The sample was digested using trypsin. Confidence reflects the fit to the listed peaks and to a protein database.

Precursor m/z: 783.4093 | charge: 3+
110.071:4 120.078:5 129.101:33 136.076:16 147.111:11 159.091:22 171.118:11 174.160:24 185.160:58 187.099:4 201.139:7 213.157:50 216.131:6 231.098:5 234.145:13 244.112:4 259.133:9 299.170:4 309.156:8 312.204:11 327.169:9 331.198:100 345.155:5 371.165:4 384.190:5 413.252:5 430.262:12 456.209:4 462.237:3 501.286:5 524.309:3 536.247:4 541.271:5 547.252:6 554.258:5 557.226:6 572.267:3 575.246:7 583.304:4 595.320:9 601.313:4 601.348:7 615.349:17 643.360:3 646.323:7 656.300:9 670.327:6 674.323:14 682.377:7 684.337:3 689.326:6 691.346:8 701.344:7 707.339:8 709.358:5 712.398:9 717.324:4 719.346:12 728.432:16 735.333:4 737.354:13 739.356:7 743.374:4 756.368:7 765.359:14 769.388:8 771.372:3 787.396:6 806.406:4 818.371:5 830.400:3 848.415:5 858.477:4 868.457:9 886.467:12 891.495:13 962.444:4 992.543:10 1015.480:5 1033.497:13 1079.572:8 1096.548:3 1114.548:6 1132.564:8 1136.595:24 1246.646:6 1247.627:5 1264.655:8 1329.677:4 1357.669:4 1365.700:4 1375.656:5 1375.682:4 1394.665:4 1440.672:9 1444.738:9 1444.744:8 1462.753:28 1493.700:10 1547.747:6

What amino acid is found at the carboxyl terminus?
Lysine, K.

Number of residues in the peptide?
The peptide has 22 residues.

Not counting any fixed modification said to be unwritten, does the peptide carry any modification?
No modifications to list.

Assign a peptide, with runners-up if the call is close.
IVVTETGWPTQGSTYINAVPSK
Certainty: 99%

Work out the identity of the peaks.
331.198 is y3+, 213.157 is b2+, 129.101 is y1-H2O+, 1462.753 is y14+, 1136.595 is y11+, 159.091 is W immonium, 615.349 is y6+, 728.432 is y7+, 136.076 is Y immonium, 234.145 is y2+, 891.495 is y8+, 430.262 is y4+, 886.467 is b8+, 147.111 is y1+, 992.543 is y9+, 868.457 is b8-H2O+, 327.169 is PTQ internal, 1079.572 is y10+, 1264.655 is y12+, 1444.744 is y14-H2O+, 309.156 is PTQ-H2O internal, 682.377 is b7-H2O+, 216.131 is y2-H2O+, 1246.646 is y12-H2O+, 345.155 is TGW internal, 1247.627 is y12-NH3+, 231.098 is TE internal, 384.190 is PTQG internal, 299.170 is y6-H2O++, 1365.700 is y13+, 858.477 is a8+, 462.237 is YINA internal, 524.309 is b5-H2O+, 643.360 is b6+, 572.267 is PTQGST internal

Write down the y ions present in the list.
y1, y2, y3, y4, y6, y7, y8, y9, y10, y11, y12, y13 and y14.

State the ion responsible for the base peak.
What appears at m/z 331.198 is y3+, namely the last 3 residues (PSK), charge 1+.

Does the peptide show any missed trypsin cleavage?
None were missed.

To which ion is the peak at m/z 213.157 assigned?
m/z 213.157 corresponds to b2+, i.e. the first 2 residues (IV), charge 1+.